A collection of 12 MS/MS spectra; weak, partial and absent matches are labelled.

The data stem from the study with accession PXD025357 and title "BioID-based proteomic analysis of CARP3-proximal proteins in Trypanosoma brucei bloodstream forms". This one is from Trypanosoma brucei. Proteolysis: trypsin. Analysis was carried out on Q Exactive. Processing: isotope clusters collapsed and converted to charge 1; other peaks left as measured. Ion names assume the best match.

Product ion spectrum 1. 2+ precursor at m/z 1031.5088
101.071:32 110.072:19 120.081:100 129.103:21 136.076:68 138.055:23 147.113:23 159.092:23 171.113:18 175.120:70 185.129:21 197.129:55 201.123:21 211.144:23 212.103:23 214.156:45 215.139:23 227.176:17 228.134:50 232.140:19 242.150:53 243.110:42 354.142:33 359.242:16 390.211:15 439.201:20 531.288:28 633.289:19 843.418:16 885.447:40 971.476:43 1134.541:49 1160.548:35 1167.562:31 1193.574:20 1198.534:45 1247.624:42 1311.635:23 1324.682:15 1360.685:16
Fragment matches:
mz,ion
175.120,y_1
232.140,y_2
531.288,y_5
1198.534,y_10
1311.635,y_11
242.150,b_2
971.476,y_9-CH4SO
1134.541,y_10-CH4SO
1247.624,y_11-CH4SO
101.071,a_1
214.156,a_2
136.076,immonium Y
Proposed peptide: QIMTYLLYEM[Oxidation]VEGLEGR via the M+1 peak [45%]

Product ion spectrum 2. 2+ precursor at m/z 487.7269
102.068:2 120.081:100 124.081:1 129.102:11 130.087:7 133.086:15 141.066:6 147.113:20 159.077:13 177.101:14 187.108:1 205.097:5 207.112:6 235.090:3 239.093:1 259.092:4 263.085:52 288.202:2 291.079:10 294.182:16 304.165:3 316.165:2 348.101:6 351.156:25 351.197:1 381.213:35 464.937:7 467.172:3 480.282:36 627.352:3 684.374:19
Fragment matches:
mz,ion
147.113,y_1
294.182,y_2
381.213,y_3
480.282,y_4
627.352,y_5
684.374,y_6
291.079,b_2
348.101,b_3
129.102,y_1-H2O
130.087,y_1-NH3
263.085,a_2
177.101,internal-FG-CO
187.108,internal-VS
205.097,internal-FG
304.165,internal-GFV
120.081,immonium F
Proposed peptide: C[Pyro-carbamidomethyl]FGFVSFK [75%]

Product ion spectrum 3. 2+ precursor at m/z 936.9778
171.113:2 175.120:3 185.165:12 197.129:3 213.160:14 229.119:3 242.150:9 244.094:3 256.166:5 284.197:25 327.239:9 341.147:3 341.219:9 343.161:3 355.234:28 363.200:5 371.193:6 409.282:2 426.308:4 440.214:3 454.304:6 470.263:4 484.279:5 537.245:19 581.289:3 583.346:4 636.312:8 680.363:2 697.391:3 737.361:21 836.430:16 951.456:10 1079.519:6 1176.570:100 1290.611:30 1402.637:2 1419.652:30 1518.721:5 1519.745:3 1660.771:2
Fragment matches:
mz,ion
175.120,y_1
363.200,y_3
537.245,y_4
636.312,y_5
737.361,y_6
836.430,y_7
951.456,y_8
1079.519,y_9
1176.570,y_10
1290.611,y_11
1419.652,y_12
1518.721,y_13
213.160,b_2
284.197,b_3
355.234,b_4
454.304,b_5
583.346,b_6
697.391,b_7
1402.637,y_12-NH3
680.363,b_7-NH3
185.165,a_2
327.239,a_4
426.308,a_5
171.113,internal-AV
229.119,internal-VE
242.150,internal-AAV
244.094,internal-EN
256.166,internal-IAA
341.147,internal-ENP
343.161,internal-VEN
371.193,internal-AAVE
440.214,internal-VENP
Proposed peptide: VIAAVENPQDVTVC[Propionamide]STR [90%]

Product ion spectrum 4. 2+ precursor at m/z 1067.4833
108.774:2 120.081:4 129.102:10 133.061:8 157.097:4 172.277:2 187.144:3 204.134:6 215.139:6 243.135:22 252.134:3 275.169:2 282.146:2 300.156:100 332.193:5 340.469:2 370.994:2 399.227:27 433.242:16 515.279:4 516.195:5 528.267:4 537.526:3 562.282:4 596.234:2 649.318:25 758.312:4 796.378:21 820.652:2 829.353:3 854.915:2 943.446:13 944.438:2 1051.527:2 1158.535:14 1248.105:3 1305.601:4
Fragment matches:
mz,ion
204.134,y_2
275.169,y_3
332.193,y_4
433.242,y_5
562.282,y_6
649.318,y_7
796.378,y_8
943.446,y_9
1158.535,y_11
1305.601,y_12
243.135,b_2
300.156,b_3
399.227,b_4
528.267,b_5
758.312,b_7
829.353,b_8
129.102,y_1-H2O
282.146,b_3-H2O
215.139,a_2
157.097,internal-GV
120.081,immonium F
Proposed peptide: [Formyl]-TIGVEDDAFNTFFSETGAGK [75%]; else T[Formyl]IGVEDDAFNTFFSETGAGK [10%]
Same sequence; the site is what is uncertain.
Species: Trypanosoma brucei

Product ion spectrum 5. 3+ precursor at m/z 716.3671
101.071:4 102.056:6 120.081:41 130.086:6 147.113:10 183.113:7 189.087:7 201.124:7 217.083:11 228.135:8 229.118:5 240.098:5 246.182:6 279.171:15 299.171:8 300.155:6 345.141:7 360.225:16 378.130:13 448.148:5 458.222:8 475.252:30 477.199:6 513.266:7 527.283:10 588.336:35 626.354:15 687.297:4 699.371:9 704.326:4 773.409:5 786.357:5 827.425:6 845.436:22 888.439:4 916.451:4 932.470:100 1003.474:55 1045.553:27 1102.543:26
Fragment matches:
mz,ion
147.113,y_1
246.182,y_2
360.225,y_3
475.252,y_4
588.336,y_5
845.436,y_7
932.470,y_8
1045.553,y_9
229.118,b_2
300.155,b_3
527.283,b_5
626.354,b_6
888.439,b_8
1003.474,b_9
1102.543,b_10
130.086,y_1-NH3
458.222,y_4-NH3
699.371,y_6-NH3
827.425,y_7-H2O
201.124,a_2
189.087,internal-SE-CO
217.083,internal-SE
228.135,internal-VQ
299.171,internal-AVQ
345.141,internal-SEQ
378.130,internal-FDD
477.199,internal-VFDD
101.071,immonium Q
102.056,immonium E
120.081,immonium F
Proposed peptide: LN[Deamidated]AVQVFDDVLSEQLDNVK [75%]; else LNAVQ[Deamidated]VFDDVLSEQLDNVK [20%]
Same sequence; the site is what is uncertain.
Species: Trypanosoma brucei

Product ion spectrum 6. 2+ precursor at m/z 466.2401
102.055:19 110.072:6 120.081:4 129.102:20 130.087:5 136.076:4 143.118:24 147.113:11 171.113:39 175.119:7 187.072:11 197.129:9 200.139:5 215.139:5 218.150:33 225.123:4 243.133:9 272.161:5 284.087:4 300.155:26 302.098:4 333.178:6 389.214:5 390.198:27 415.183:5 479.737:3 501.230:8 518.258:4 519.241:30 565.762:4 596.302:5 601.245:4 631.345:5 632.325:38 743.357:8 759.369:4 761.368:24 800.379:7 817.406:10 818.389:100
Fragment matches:
mz,ion
147.113,y_1
218.150,y_2
333.178,y_3
390.198,y_4
519.241,y_5
632.325,y_6
761.368,y_7
818.389,y_8
171.113,b_2
300.155,b_3
129.102,y_1-H2O
130.087,y_1-NH3
200.139,y_2-H2O
501.230,y_5-H2O
743.357,y_7-H2O
800.379,y_8-H2O
143.118,a_2
272.161,a_3
187.072,internal-GE
215.139,internal-EL-CO
225.123,internal-EL-H2O
243.133,internal-EL
284.087,internal-EGN[Deamidated]-H2O
302.098,internal-EGN[Deamidated]
415.183,internal-LEGN[Deamidated]
102.055,immonium E
Proposed peptide: LGELEGN[Deamidated]AK [99%]
Species: Trypanosoma brucei

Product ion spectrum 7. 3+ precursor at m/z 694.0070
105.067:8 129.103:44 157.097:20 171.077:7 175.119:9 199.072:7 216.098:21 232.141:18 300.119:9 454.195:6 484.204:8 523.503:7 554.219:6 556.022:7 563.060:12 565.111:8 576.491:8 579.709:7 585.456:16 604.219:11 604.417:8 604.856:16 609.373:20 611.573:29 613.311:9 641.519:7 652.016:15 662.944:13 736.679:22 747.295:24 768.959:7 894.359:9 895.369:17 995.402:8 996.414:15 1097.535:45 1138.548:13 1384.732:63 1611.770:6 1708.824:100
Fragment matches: nothing assigned
Proposed peptide: unassigned

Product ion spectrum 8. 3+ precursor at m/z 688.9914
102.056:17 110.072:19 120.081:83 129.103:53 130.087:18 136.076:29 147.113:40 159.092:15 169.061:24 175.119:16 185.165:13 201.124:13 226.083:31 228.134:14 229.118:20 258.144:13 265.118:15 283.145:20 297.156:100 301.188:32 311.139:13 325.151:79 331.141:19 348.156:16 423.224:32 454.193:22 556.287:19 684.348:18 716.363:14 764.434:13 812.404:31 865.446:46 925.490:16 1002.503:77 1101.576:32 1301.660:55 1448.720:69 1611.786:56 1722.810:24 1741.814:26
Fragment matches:
mz,ion
147.113,y_1
423.224,y_3
865.446,y_7
1002.503,y_8
1101.576,y_9
1301.660,y_11
1448.720,y_12
1611.786,y_13
169.061,b_2
226.083,b_3
325.151,b_4
454.193,b_5
129.103,y_1-H2O
130.087,y_1-NH3
258.144,y_2-H2O
1722.810,y_14-H2O
297.156,a_4
201.124,internal-VE-CO
228.134,internal-QV
229.118,internal-VE
283.145,internal-YF-CO
311.139,internal-YF
348.156,internal-FAE
102.056,immonium E
110.072,immonium H
120.081,immonium F
136.076,immonium Y
Proposed peptide: AN[Ammonia-loss]GVEYFAEVHSQQVFEK [70%]

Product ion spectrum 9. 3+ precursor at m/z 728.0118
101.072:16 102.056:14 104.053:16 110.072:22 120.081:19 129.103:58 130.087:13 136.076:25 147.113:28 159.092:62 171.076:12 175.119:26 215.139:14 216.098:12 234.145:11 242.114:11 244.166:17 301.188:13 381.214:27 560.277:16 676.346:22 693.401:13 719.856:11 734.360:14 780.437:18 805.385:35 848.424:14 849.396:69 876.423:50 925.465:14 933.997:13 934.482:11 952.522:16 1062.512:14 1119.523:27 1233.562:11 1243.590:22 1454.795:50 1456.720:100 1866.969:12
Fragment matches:
mz,ion
147.113,y_1
244.166,y_2
849.396,y_9
676.346,b_6
805.385,b_7
876.423,b_8
1062.512,b_9
1119.523,b_10
1233.562,b_11
129.103,y_1-H2O
130.087,y_1-NH3
848.424,a_8
102.056,immonium E
120.081,immonium F
159.092,immonium W
Proposed peptide: VRGESFEAWGNVN[Deamidated]GTSSSAPK via the M+1 peak [90%]
Species: Trypanosoma brucei

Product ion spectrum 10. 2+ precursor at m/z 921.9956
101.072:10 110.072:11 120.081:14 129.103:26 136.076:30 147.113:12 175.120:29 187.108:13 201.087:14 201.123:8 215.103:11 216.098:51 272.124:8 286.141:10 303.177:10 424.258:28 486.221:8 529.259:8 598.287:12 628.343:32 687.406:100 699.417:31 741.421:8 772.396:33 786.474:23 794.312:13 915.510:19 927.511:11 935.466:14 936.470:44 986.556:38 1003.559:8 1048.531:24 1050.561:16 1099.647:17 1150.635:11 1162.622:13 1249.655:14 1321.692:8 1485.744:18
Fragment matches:
mz,ion
147.113,y_1
687.406,y_6
786.474,y_7
915.510,y_8
986.556,y_9
1099.647,y_10
216.098,b_2
129.103,y_1-H2O
598.287,b_6-H2O
101.072,immonium Q
Proposed peptide: SQLDATQLAQ[Deamidated]VPTQTLK [90%]
Species: Trypanosoma brucei

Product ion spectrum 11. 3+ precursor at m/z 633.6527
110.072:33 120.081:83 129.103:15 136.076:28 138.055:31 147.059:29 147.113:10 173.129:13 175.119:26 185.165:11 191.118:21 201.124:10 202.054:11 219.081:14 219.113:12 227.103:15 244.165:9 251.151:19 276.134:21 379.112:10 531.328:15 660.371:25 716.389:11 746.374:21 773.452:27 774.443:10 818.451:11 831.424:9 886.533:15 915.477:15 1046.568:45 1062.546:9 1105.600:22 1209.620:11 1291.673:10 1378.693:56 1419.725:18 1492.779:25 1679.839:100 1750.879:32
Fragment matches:
mz,ion
175.119,y_1
818.451,y_7
1105.600,y_9
1291.673,y_11
1378.693,y_12
1679.839,y_15
1750.879,y_16
219.113,b_2
276.134,b_3
831.424,y_15-H2O++
191.118,a_2
173.129,internal-IS-CO
201.124,internal-IS
120.081,immonium F
Proposed peptide: FAGMISADRMPGLQFTR via the M+1 peak [99%]

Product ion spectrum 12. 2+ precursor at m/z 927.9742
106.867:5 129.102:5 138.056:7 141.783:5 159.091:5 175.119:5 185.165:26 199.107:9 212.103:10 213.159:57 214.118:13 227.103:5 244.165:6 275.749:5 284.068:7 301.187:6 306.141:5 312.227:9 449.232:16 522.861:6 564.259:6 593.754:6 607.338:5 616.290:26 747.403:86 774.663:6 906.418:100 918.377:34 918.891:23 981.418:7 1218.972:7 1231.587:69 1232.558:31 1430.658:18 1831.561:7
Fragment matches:
mz,ion
449.232,y_4
564.259,y_5
906.418,y_9
1231.587,y_12
616.290,y_12++
213.159,b_2
312.227,b_3
129.102,y_1-H2O
607.338,b_6-NH3
185.165,a_2
199.107,internal-PT
212.103,internal-NP
214.118,internal-VN
227.103,internal-PE
Proposed peptide: LVVNPTPEVPTSGN[Deamidated]SNTK [90%]
Species: Trypanosoma brucei